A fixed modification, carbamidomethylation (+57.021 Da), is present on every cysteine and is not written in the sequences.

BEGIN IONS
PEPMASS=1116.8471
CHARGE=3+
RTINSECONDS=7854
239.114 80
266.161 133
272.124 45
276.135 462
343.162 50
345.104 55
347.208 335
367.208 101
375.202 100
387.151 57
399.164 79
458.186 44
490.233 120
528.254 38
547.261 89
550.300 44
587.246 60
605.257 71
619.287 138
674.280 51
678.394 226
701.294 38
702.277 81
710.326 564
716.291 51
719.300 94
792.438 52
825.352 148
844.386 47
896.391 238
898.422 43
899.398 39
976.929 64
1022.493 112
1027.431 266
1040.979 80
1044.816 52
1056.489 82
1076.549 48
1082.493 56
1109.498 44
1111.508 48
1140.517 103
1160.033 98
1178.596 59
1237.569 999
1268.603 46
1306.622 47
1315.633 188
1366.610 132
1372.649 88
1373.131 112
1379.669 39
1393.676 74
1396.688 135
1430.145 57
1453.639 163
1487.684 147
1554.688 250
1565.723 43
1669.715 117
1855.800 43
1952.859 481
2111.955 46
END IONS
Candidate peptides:
1) FAGVDDNPTITHKPWDTSEPLMADYGWER: 99%
Calculated mass: 3347.5193 Da
Bond coverage: 23 of 28
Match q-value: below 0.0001
Protein: 50s ribosomal protein L17, putative (LtaPh_1601600, A0A640KIQ7)
Species: Leishmania tarentolae
Neutral mass: 3347.519 Da
Interpreted peaks:
internal-TH: 239.114
internal-HK: 266.161
internal-GVD: 272.124
b3: 276.135
internal-AGVD: 343.162
internal-DDN: 345.104
a4: 347.208
internal-THK: 367.208
b4: 375.202
internal-GVDD: 387.151
internal-PWD: 399.164
b5: 490.233
y4: 547.261
internal-PTITH: 550.300
b6-H2O: 587.246
b6: 605.257
y10^2: 619.287
internal-PTITHK: 678.394
b7-H2O: 701.294
b7-NH3: 702.277
y5: 710.326
internal-PWDTSE: 716.291
b7: 719.300
y6: 825.352
y7: 896.391
b9-H2O: 899.398
y16^2: 976.929
y8: 1027.431
y17^2: 1040.979
b19^2: 1056.489
y18^2: 1109.498
y9: 1140.517
y19^2: 1160.033
y10: 1237.569
b12: 1268.603
y22-H2O^2: 1306.622
y22^2: 1315.633
y11: 1366.610
y23^2: 1372.649
b13-NH3: 1379.669
b13: 1396.688
b26^2: 1430.145
y12: 1453.639
y25^2: 1487.684
y13: 1554.688
y27^2: 1565.723
y14: 1669.715
y15: 1855.800
y16: 1952.859
b19: 2111.955

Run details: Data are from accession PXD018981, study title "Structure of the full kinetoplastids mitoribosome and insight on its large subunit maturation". Species listed for the study: Leishmania tarentolae and Trypanosoma cruzi cruzi. Digestion: trypsin. Recorded on Q Exactive.